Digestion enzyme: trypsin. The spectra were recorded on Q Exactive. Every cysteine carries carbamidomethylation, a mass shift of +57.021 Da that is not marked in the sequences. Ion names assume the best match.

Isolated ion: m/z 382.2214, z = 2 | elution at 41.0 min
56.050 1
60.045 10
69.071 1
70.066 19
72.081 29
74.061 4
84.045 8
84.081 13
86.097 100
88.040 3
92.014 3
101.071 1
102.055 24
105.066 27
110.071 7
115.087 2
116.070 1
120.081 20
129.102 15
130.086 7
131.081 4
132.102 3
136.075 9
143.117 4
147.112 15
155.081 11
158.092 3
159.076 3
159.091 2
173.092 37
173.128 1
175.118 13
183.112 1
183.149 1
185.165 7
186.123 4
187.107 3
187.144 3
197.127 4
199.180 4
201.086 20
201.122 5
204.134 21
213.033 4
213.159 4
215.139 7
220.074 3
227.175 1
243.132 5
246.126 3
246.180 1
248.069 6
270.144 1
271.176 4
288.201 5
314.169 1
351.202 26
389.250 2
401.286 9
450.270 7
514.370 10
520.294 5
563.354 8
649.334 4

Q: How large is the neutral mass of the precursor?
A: Take the m/z, subtract 1.00728, multiply what remains by 2, and you get 762.428 Da.

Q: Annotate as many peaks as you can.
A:
y1 +K	147.112
y2 +G	204.134
y3 +F	351.202
y4 +V	450.270
y5 +L	563.354
b2 +AE	201.086
b3 +L	314.169
y1-H2O	129.102
y1-NH3	130.086
y2-H2O	186.123
y2-NH3	187.107
a2	173.092
int(LV-CO)	185.165
int(LV)	213.159
int(EL-CO)	215.139
int(EL)	243.132
V immonium	72.081
E-H2O immonium	84.045
K-NH3 immonium	84.081
L/I immonium	86.097
E immonium	102.055
F immonium	120.081

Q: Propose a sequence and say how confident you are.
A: AELVFGK (prob. 99%)

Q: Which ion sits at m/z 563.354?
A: The annotation at m/z 563.354 is y5, which stands for the last 5 residues (LVFGK), charge 1+.

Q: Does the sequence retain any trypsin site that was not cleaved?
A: No missed sites.